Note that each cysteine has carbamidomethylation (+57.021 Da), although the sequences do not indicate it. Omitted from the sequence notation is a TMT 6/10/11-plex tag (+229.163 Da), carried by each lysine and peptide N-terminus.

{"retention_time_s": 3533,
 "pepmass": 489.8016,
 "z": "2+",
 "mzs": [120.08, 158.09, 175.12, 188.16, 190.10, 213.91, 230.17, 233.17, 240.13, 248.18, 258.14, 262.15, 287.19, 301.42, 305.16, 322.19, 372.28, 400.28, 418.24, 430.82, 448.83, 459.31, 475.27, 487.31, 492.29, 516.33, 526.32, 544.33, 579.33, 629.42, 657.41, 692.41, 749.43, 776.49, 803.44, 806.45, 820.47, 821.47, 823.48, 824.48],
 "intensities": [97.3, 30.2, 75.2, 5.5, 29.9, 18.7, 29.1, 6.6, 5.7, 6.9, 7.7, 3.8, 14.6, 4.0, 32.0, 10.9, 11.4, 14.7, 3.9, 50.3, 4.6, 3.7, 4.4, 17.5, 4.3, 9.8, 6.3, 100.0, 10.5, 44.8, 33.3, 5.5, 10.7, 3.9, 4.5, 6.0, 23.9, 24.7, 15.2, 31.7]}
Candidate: GLSGLFR
ID confidence: 99%
Next best: -
Modified residues: only the fixed ones | Chemical formula: C42[13C]4H76N11[15N]O11 | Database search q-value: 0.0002 | Organism: Mus musculus | Order not shown by the fragments: none
Explained peaks:
175.12 → y1
322.19 → y2
492.29 → y4
579.33 → y5
692.41 → y6
287.19 → b1
400.28 → b2
487.31 → b3
544.33 → b4
657.41 → b5
158.09 → y1-NH3
305.16 → y2-NH3
418.24 → y3-NH3
475.27 → y4-NH3
526.32 → b4-H2O
372.28 → a2
459.31 → a3
516.33 → a4
629.42 → a5
240.13 → int LSG-H2O
258.14 → int LSG
120.08 → immonium F
230.17 → tag ion

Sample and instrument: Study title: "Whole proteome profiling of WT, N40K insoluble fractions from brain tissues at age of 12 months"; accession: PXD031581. The sample derives from Mus musculus. Recorded for this sample: run type: fraction series; material: hippocampus; time: 12 months of age; extract: RIPA-insoluble fraction (8 M urea, 2% SDS); tmt mix: wild type and N40K transgenic; fraction: 30. The proteins underwent trypsin digestion. These are HCD spectra acquired on Q Exactive HF.